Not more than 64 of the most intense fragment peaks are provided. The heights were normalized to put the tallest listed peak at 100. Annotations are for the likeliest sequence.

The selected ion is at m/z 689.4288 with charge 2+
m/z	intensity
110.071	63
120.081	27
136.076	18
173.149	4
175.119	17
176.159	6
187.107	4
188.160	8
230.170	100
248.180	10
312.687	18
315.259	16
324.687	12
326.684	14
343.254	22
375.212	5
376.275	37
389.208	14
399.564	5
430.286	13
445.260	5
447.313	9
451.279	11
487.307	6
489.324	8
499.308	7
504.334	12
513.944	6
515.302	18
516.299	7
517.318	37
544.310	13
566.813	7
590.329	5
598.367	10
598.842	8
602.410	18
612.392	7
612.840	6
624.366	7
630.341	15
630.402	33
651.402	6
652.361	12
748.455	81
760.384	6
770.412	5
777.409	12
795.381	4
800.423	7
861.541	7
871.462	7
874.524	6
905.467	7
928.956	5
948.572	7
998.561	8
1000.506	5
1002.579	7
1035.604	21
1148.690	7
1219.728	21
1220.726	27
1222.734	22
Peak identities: y1 +K[TMT6plex] 376.28; y2 +Q 504.33; y3 +F 651.40; y4 +P 748.46; y5 +L 861.54; y6 +S 948.57; y7 +S 1035.60; b1 +[TMT6plex]-L 343.25; b2 +S 430.29; b3 +S 517.32; b4 +L 630.40; b6 +PF 874.52; b7 +Q 1002.58; y2-NH3 487.31; b3-H2O 499.31; b4-H2O 612.39; a1 315.26; a3 489.32; a4 602.41; immonium F 120.08; cleaved tag 230.17
Best candidate: [TMT6plex]-LSSLPFQK[TMT6plex] (confident, 99%)
Modifications: a TMT 6/10/11-plex tag on the N-terminus and a TMT 6/10/11-plex tag on K8; Share of listed intensity explained: 50%; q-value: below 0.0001

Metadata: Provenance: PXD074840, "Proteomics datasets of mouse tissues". The sample originates from Mus musculus. Recorded for this sample: strain: C57BL/6N; sex: male and female mixed in TMT set. The proteins had been digested by trypsin. Fragmentation by HCD; spectra measured on Orbitrap Exploris 240.